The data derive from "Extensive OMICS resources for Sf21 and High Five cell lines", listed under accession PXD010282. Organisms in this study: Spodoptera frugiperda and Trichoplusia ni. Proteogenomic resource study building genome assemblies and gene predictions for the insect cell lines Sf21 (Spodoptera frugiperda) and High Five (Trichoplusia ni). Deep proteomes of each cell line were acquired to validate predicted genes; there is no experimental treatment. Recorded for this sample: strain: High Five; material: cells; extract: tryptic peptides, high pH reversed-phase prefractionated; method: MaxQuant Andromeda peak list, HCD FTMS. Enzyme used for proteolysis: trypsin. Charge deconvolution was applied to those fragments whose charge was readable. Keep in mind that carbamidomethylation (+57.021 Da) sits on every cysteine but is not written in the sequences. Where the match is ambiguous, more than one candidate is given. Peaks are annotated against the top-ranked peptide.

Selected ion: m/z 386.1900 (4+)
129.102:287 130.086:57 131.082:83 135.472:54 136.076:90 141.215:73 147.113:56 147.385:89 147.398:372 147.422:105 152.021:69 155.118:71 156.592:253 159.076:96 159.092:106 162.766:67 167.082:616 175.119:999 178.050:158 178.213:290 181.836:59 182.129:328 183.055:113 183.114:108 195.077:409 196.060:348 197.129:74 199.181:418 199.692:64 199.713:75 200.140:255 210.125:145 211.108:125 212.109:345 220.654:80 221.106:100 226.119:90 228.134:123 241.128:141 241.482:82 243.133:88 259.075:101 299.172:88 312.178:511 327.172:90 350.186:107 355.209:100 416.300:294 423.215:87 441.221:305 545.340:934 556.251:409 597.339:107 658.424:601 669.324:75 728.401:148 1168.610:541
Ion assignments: 175.119 (y1); 312.178 (y2); 156.592 (y2++); 441.221 (y3); 556.251 (y4); 1168.610 (y9); 423.215 (y3-H2O); 212.109 (y3-H2O++); 259.075 (b2-H2O); 355.209 (internal PTR); 597.339 (internal PTRIE)
Candidate peptides:
1. EM[+15.9949]PTRIELDEHR, 99%
Modified residues: oxidation on M2; Calculated mass: 1540.7304 Da; Mass error: +0.3 ppm; Intensity explained: 31%; Cleavages seen: 5 of 11; Observed mass: 1540.731 Da; Residues whose order the peaks leave open: E1-P3, T4-L8